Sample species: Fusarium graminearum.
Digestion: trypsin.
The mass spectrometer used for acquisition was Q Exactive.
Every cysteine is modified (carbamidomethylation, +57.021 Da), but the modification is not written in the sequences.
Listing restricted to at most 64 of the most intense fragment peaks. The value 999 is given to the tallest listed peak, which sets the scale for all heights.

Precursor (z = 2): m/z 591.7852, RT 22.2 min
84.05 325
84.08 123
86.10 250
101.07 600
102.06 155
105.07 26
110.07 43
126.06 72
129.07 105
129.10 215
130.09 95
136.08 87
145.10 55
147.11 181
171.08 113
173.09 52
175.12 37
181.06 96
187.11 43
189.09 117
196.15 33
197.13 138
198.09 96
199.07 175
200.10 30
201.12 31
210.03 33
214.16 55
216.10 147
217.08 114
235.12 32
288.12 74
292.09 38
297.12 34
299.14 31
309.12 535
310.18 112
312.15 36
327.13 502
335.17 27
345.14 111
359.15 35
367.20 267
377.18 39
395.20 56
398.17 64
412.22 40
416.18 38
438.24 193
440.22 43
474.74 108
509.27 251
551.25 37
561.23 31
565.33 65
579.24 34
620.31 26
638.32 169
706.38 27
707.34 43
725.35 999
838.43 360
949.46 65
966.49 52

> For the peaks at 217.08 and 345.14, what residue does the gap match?
The distance between the peaks is 128.06, which fits the residue mass of glutamine (Q), 128.06.

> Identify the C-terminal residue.
K = lysine.

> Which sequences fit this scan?
ESQISEAAGYK, very strong, 99%

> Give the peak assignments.
84.05 → immonium E-H2O
84.08 → immonium K-NH3
86.10 → immonium L/I
101.07 → immonium Q
102.06 → a(1)
129.07 → internal AG
129.10 → y(1)-H2O
130.09 → y(1)-NH3
136.08 → immonium Y
147.11 → y(1)
189.09 → a(2)
198.09 → internal SQ-H2O
199.07 → b(2)-H2O
200.10 → internal AAG
201.12 → internal IS
216.10 → internal SQ
217.08 → b(2)
288.12 → internal SEA
310.18 → y(2)
327.13 → b(3)-H2O
345.14 → b(3)
367.20 → y(3)
438.24 → y(4)
440.22 → b(4)-H2O
474.74 → y(9)-H2O++
509.27 → y(5)
620.31 → y(6)-H2O
638.32 → y(6)
707.34 → y(7)-H2O
725.35 → y(7)
838.43 → y(8)
949.46 → y(9)-NH3
966.49 → y(9)

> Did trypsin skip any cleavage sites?
None.